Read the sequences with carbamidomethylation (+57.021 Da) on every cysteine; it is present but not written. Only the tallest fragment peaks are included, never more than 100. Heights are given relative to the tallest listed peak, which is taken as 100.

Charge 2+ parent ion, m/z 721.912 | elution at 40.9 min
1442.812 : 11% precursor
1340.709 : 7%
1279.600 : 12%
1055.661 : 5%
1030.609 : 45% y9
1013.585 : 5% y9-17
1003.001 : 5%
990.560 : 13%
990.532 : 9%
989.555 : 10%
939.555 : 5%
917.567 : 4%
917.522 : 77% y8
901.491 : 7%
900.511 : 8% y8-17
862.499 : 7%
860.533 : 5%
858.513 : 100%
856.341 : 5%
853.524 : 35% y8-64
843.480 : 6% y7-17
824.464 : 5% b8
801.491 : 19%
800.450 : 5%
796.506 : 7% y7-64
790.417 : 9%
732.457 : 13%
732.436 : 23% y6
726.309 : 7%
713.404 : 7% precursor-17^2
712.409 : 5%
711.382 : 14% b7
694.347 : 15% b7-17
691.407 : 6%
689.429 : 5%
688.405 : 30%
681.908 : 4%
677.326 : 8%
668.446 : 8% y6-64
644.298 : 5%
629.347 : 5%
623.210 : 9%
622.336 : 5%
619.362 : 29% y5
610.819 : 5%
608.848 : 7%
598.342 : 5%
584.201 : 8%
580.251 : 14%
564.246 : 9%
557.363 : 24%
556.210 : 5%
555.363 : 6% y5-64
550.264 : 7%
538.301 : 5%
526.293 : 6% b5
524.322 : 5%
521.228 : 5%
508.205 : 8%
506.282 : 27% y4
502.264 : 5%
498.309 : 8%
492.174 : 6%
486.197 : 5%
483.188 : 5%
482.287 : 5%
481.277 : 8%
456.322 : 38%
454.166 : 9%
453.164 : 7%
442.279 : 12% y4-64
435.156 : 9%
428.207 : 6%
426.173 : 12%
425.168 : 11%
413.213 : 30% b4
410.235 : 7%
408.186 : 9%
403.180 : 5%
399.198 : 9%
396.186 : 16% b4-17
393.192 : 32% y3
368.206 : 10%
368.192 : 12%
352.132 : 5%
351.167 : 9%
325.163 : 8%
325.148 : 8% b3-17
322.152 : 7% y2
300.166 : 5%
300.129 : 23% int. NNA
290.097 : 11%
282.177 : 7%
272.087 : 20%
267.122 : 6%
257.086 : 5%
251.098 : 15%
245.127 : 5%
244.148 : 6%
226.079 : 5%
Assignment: INNALGQILLAM(ox)R
P(correct): 99%
Modifications: oxidation on M12 | Share of listed intensity explained: 39% | Precursor neutral mass: 1441.809 Da
Likely co-fragmented peptide: SSDYMGLMTPVLK, 2+, precursor 721.36. Ions: b3 290.097, b4 453.164, y4 456.322, y5 557.363, b5 584.201, y6 688.405, y7 801.491, y8 858.513, y9 989.555

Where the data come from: Sample origin: Caulobacter vibrioides NA1000. The sample: strain: NA1000; material: whole cells. Proteolysis: trypsin. The spectra were recorded on timsTOF Pro.